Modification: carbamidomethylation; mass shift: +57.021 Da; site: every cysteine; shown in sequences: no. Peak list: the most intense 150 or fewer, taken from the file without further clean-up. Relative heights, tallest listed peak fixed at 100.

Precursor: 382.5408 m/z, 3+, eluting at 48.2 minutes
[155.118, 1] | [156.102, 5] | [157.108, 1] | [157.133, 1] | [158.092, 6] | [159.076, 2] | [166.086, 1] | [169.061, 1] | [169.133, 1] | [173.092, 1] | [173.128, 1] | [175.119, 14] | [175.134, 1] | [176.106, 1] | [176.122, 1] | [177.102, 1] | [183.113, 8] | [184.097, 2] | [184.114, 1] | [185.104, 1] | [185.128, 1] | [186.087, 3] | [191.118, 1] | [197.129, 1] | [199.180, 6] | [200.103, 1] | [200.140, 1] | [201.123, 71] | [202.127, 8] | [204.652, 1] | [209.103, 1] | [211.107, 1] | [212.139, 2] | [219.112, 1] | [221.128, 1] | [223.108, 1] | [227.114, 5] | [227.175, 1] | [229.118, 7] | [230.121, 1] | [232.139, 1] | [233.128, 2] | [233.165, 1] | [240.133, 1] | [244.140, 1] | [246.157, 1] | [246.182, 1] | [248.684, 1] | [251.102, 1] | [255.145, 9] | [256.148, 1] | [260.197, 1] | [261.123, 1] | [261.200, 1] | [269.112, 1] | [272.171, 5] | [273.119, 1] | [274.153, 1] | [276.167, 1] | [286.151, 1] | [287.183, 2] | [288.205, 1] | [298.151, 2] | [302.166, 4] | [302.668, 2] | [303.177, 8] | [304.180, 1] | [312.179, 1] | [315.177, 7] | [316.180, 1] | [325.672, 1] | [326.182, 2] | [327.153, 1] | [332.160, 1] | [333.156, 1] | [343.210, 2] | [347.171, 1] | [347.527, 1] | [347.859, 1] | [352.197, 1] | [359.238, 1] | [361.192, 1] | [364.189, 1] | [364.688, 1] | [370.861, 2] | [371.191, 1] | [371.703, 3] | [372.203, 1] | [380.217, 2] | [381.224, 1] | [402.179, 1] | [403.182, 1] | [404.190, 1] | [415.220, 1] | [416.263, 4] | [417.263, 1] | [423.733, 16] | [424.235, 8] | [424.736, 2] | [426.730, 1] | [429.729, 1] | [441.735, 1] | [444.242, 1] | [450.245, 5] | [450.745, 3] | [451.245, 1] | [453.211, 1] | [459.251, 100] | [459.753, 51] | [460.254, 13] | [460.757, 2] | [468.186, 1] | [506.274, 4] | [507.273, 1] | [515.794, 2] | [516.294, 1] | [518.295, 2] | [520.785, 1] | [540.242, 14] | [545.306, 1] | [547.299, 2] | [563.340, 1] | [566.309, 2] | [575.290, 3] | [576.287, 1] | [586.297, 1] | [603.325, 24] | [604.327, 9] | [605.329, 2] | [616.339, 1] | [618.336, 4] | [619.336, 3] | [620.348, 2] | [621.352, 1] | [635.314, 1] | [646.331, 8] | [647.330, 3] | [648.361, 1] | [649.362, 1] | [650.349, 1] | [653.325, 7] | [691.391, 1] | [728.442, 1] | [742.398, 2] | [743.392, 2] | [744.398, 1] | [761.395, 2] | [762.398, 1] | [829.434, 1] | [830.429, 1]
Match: DLASRPYAPR (confidence 99%)
Mods: none; Chemical formula: C50H80N16O15; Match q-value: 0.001; Source protein: Periplasmic glucan biosynthesis protein MdoG (mdoG, Q5LPF9); Position in protein: 41-50; Species: Ruegeria pomeroyi; Neutral mass: 1144.601 Da; Order not fixed by the main ion series: none
Explained peaks: 459.25 = y8(2+), 201.12 = a2, 459.75 = y8(2+) iso1, 603.33 = y5, 423.73 = y7(2+), 175.12 = y1, 460.25 = y8(2+) iso2, 255.15 = y2-17, 604.33 = y5 iso1, 424.24 = y7(2+) iso1, 202.13 = a2 iso1, 229.12 = b2, 315.18 = int ASR, 158.09 = y1-17, 450.25 = y8-18(2+), 272.17 = y2, 302.17 = y5(2+), 506.27 = y4, 450.75 = y8-18(2+) iso1, 371.70 = y6-17(2+), 343.21 = y3, 159.08 = int AS, 380.22 = y6(2+), 460.76 = y8(2+) iso3, 233.13 = int PY-28, 302.67 = y5(2+) iso1, 515.79 = y9(2+), 424.74 = y7(2+) iso2, 742.40 = y6-17, 605.33 = y5 iso2, 326.18 = y3-17, 157.13 = int LA-28, 244.14 = int SR, 332.16 = int PYA, 261.12 = int PY, 451.25 = y8-18(2+) iso2, 829.43 = y7-17, 516.29 = y9(2+) iso1, 316.18 = int ASR iso1, 256.15 = y2-17 iso1, 230.12 = b2 iso1, 372.20 = y6-17(2+) iso1, 157.11 = y1-18, 415.22 = y7-17(2+), 507.27 = y4 iso1, 586.30 = y5-17, 176.12 = y1 iso1, 211.11 = b2-18, 185.13 = int LA

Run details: Organisms in this study: Alteromonas macleodii and Ruegeria pomeroyi DSS-3. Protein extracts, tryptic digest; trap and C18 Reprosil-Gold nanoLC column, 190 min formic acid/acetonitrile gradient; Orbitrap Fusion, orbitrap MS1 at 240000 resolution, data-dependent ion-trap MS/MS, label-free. Conditions of this sample: strain: DSS-3; material: cells; medium: acetate. Proteolytic enzyme: trypsin. Data acquired on Orbitrap Fusion.